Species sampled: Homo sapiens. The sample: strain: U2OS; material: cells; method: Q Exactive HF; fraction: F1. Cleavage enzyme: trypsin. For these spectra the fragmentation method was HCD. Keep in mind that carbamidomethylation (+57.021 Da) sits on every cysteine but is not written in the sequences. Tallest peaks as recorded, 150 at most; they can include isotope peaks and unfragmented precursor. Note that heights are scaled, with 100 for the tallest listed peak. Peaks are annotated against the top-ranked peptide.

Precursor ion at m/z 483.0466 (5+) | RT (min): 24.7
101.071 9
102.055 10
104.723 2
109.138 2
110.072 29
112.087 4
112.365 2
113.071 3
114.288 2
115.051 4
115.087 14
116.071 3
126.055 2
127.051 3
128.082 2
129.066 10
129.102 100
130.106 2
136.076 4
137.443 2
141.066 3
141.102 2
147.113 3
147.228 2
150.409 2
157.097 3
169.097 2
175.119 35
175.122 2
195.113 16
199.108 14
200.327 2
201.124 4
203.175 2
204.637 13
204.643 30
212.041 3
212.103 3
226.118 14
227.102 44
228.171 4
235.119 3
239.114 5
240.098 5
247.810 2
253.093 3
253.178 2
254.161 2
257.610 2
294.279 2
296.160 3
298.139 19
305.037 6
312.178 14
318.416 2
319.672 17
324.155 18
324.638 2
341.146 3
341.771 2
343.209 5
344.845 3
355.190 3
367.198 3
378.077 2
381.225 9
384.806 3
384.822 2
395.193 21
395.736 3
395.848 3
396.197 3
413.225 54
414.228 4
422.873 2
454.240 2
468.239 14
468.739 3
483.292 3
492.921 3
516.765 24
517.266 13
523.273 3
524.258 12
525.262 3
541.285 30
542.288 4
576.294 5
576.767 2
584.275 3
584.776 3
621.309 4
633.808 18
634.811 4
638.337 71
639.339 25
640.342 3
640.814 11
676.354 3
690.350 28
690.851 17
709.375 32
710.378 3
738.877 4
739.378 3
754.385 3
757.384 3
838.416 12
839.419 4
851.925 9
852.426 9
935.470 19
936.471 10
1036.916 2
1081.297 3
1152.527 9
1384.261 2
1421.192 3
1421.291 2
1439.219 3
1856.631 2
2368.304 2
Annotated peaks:
175.119,y(1)
312.178,y(2)
413.225,y(3)
541.285,y(4)
638.337,y(5)
319.672,y(5)^2
709.375,y(6)
355.190,y(6)^2
838.416,y(7)
935.470,y(8)
468.239,y(8)^2
516.765,y(9)^2
344.845,y(9)^3
228.171,b(2)
576.294,b(9)^2
633.808,b(10)^2
422.873,b(10)^3
690.350,b(11)^2
738.877,b(12)^2
492.921,b(12)^3
851.925,b(14)^2
523.273,y(4)-H2O
524.258,y(4)-NH3
621.309,y(5)-NH3
235.119,b(4)-NH3^2
141.102,internal AP-CO
169.097,internal AP
195.113,internal PP
199.108,internal PE-CO
226.118,internal PQ
227.102,internal PE
239.114,internal TH
253.093,internal DH
298.139,internal PEA
324.155,internal PPE
395.193,internal PPEA
101.071,Imm-Q
102.055,Imm-E
110.072,Imm-H
112.087,Imm-R-NH3
396.197,internal PPEA 13C
414.228,y(3) 13C
468.739,y(8)^2 13C
517.266,y(9)^2 13C
525.262,y(4)-NH3 13C
542.288,y(4) 13C
639.339,y(5) 13C
640.342,y(5) 13C2
690.851,b(11)^2 13C
710.378,y(6) 13C
739.378,b(12)^2 13C
839.419,y(7) 13C
852.426,b(14)^2 13C
936.471,y(8) 13C
Best match: VKEERKEDHDLPPEAPQTHR
Certainty: 98%
Mods: none
Elemental formula: C102H163N33O35
Theoretical neutral mass: 2410.1989 Da
Precursor mass error: -1.0 ppm
Share of listed intensity explained: 67%
Organism: Homo sapiens